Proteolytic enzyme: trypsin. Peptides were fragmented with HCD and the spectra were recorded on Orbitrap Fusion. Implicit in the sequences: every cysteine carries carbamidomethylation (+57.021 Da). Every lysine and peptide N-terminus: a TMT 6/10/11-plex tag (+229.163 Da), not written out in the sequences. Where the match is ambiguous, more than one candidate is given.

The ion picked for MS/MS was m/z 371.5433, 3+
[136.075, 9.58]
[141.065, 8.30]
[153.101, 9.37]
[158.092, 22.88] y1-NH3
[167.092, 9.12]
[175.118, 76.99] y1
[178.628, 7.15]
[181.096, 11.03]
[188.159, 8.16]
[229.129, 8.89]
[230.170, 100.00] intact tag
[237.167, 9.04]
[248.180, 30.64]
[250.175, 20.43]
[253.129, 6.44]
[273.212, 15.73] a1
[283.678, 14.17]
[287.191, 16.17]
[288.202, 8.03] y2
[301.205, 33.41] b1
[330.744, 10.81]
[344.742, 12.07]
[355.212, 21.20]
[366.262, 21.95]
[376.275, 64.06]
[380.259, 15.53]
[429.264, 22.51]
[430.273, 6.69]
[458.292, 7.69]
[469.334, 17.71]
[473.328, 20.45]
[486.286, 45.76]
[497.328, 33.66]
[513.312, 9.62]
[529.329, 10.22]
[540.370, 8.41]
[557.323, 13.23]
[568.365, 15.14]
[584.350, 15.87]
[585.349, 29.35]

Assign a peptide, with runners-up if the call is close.
1. AICNHLR (confidence 85%)